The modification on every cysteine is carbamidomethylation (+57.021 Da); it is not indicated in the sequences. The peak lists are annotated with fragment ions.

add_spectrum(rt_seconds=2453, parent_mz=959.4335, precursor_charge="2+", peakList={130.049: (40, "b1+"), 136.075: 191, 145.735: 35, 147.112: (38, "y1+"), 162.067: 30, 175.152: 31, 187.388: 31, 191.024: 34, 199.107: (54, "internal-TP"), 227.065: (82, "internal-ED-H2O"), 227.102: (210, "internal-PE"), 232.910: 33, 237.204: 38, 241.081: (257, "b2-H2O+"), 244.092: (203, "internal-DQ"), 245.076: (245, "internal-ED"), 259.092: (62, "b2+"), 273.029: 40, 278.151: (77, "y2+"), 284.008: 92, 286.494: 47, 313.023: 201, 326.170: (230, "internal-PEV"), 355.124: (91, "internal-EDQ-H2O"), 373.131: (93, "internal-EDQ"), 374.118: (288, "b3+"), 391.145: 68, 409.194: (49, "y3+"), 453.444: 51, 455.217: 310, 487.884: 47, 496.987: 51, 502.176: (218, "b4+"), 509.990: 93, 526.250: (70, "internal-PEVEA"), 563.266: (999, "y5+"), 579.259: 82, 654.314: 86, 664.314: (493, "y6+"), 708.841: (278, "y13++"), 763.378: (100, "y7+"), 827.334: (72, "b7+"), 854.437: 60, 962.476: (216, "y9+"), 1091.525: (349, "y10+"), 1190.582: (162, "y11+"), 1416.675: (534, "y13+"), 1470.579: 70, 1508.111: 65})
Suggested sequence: [+42.0106]-SEDQPEVEAQVTPGMMK
Estimated confidence: 99%
Modifications: acetylation on the N-terminus; Error: +1.5 ppm; Bond coverage: 13 of 16; Source protein: Thioredoxin domain-containing protein 3 (NME8, Q8N427); Location: 252-268; Observed mass: 1916.852 Da; Stretches of unproven order: P5-E6, A9-Q10, P13-G14

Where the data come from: Source organism: Homo sapiens. For digestion, trypsin was used. Frag. method: HCD.